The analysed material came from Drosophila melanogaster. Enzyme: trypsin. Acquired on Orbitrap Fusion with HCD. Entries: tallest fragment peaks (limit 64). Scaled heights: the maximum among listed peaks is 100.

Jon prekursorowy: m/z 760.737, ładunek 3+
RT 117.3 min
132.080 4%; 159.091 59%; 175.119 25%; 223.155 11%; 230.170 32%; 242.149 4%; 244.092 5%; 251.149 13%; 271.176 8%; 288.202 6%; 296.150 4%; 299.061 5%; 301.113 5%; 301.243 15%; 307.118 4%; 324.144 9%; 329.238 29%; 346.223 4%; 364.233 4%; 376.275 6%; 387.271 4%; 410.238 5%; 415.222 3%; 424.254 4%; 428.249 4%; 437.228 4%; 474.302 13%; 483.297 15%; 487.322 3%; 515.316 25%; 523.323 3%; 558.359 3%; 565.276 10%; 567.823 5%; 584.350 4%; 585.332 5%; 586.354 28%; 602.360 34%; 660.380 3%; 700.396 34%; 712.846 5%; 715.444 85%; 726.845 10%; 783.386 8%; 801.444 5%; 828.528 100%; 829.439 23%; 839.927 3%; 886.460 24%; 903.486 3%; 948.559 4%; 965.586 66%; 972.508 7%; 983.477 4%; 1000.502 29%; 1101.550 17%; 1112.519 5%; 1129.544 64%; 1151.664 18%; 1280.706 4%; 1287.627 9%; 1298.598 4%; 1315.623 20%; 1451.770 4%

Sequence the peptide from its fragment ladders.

Precursor record: m/z 760.737 | charge 3+ | neutral mass 2279.189 Da.

y series (read from the C-terminus; start 19.018, water plus a proton):
y1 175.119: +156.101 = R
y2 288.202: +113.083 = L/I
y3 387.271: +99.069 = V
y4 474.302: +87.031 = S
y5 602.360: +128.058 = Q
y6 715.444: +113.084 = L/I
y7 828.528: +113.084 = L/I
y8 965.586: +137.058 = H
y9 1151.664: +186.078 = W
y10 1280.706: +129.042 = E
y12 1451.770: +171.064 = a gap (could be G + N, in either order)
Taking the last y ion from MH+ leaves 828.43 = a gap, not read here

b series, N-terminal end first, starting from the mass of a proton (1.007):
b1 329.238: +328.231 = V with the terminal +229.16
b2 515.316: +186.078 = W
b3 586.354: +71.038 = A
b4 700.396: +114.042 = N
b5 829.439: +129.043 = E
b6 886.460: +57.021 = G
b7 1000.502: +114.042 = N
b8 1129.544: +129.042 = E
b9 1315.623: +186.079 = W

The matching peptide is [TMT6plex]-VWANEGNEWHLIQSVIR; 2279.201 Da is its calculated mass. The steps do not tell L from I, so the letters chosen there are not shown by the ladders.

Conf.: very high, 99%
Fragment assignments:
159.091	W immonium
175.119	y_1
223.155	int(HL-CO)
230.170	cleaved tag
242.149	int(IQ)
244.092	int(NE)
251.149	int(HL)
271.176	y_2-NH3
288.202	y_2
296.150	int(WH-CO)
301.113	int(NEG)
301.243	a_1
324.144	int(WH)
329.238	b_1
364.233	int(HLI)
387.271	y_3
428.249	int(IQSV)
437.228	int(WHL)
474.302	y_4
483.297	y_8^2
487.322	a_2
515.316	b_2
558.359	a_3
567.823	y_9-NH3^2
584.350	y_5-H2O
585.332	y_5-NH3
586.354	b_3
602.360	y_5
700.396	b_4
715.444	y_6
726.845	b_10^2
783.386	b_11^2
801.444	a_5
828.528	y_7
829.439	b_5
839.927	b_12^2
886.460	b_6
948.559	y_8-NH3
965.586	y_8
972.508	a_7
983.477	b_7-NH3
1000.502	b_7
1101.550	a_8
1112.519	b_8-NH3
1129.544	b_8
1151.664	y_9
1280.706	y_10
1287.627	a_9
1298.598	b_9-NH3
1315.623	b_9
1451.770	y_12